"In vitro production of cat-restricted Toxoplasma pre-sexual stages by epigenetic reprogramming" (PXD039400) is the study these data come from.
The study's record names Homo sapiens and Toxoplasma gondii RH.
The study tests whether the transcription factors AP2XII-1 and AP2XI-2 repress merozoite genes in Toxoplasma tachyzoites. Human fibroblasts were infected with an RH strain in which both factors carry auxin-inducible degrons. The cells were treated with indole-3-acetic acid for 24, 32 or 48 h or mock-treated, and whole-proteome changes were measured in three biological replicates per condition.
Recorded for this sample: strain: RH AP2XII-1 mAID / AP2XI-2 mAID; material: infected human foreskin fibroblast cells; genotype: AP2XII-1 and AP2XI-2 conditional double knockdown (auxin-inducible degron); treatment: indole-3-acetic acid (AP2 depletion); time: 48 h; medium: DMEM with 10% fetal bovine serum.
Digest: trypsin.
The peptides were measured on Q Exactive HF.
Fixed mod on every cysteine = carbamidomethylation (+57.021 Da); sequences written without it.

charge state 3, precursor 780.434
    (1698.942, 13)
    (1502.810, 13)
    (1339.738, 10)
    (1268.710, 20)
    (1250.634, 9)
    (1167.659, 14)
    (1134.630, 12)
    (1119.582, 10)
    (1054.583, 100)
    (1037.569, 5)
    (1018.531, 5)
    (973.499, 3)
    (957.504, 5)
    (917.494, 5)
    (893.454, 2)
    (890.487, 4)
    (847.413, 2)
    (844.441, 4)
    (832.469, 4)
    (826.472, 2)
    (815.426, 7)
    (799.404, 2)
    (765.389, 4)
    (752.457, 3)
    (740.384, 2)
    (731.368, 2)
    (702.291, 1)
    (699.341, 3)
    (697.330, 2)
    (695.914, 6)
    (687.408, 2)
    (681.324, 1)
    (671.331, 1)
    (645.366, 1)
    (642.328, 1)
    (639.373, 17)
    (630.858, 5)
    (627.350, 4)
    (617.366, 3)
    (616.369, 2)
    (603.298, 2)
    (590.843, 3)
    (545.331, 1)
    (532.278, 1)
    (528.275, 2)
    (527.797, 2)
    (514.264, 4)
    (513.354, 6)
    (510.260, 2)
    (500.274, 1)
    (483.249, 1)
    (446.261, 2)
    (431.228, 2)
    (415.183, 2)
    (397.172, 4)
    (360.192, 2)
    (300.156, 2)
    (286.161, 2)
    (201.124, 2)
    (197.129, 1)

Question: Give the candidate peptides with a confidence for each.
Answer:
  EVADLIPVYATLPLLQQHYR	0.99

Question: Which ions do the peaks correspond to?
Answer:
197.129: internal PV
201.124: a2
300.156: b3
360.192: internal PVY
397.172: b4-18
415.183: b4
431.228: internal PVYA
500.274: a5
510.260: b5-18
527.797: y8^2
528.275: b5
532.278: internal PVYAT
603.298: y4
645.366: internal PVYATL
731.368: y5
844.441: y6
1037.569: y8-17
1054.583: y8
1167.659: y9
1268.710: y10
1339.738: y11
1502.810: y12
1698.942: y14
Further peaks fit a co-eluting peptide: TALSDAASVASLMTTTEAAVVEAK, charge 3, m/z 779.74; its peaks: y4 446.261, y5 545.331, y6 616.369, y7 687.408, y9 917.494, y12 1250.634